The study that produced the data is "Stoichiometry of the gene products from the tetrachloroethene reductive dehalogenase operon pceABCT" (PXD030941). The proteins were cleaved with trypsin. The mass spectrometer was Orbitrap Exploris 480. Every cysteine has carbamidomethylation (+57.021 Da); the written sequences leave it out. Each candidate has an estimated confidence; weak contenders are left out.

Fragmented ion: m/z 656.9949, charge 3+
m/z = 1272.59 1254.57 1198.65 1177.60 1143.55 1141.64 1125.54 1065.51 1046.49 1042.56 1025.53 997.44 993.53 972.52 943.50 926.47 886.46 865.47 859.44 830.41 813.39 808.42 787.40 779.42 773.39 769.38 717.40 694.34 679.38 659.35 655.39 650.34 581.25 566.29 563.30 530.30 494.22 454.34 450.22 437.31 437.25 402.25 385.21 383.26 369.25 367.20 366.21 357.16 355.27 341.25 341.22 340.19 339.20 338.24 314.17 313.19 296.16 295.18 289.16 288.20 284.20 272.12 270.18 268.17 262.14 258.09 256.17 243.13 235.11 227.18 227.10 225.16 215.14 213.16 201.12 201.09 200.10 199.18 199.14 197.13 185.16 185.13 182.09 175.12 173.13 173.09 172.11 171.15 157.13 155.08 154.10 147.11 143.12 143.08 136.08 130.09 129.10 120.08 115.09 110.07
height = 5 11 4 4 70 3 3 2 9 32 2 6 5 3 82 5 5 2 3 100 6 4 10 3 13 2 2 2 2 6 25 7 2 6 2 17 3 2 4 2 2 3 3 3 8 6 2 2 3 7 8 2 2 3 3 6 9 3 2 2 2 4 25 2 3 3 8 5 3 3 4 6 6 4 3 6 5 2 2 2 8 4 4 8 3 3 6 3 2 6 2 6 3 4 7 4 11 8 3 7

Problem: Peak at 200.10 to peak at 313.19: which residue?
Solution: Gap of 113.09 observed, consistent with residue mass 113.08 for leucine or isoleucine (L/I).

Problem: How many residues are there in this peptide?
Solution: Peptide length = 18 residues.

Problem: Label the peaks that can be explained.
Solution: 147.11 = y1 | 262.14 = y2 | 450.22 = y4 | 563.30 = y5 | 650.34 = y6 | 787.40 = y7 | 886.46 = y8 | 1046.49 = y9 | 1143.55 = y10 | 1272.59 = y11 | 200.10 = b2 | 313.19 = b3 | 129.10 = y1-H2O | 130.09 = y1-NH3 | 173.09 = y3-H2O++ | 769.38 = y7-H2O | 1125.54 = y10-H2O | 1254.57 = y11-H2O | 182.09 = b2-H2O | 295.18 = b3-H2O | 296.16 = b3-NH3 | 366.21 = b4-H2O | 367.20 = b4-NH3 | 437.25 = b5-H2O | 566.29 = b6-H2O | 679.38 = b7-H2O | 808.42 = b8-H2O | 1065.51 = b10-H2O | 172.11 = a2 | 256.17 = int ALA | 272.12 = int AAE | 314.17 = int AEL | 340.19 = int LEP | 357.16 = int PCV | 385.21 = int LAAE | 494.22 = int PCVH | 581.25 = int PCVHS | 694.34 = int PCVHSL | 110.07 = immonium H

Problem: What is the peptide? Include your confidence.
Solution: QALAAELEPCVHSLSTDK
Estimated probability: 0.99
Probably mixed in: LGVVLGNEGALNR/2 at m/z 656.37, with 175.12 = y1 | 270.18 = b3 | 289.16 = y2 | 369.25 = b4 | 402.25 = y3 | 530.30 = y5 | 659.35 = y6 | 773.39 = y7 | 830.41 = y8 | 943.50 = y9 | 1042.56 = y10 | 1141.64 = y11 | 1198.65 = y12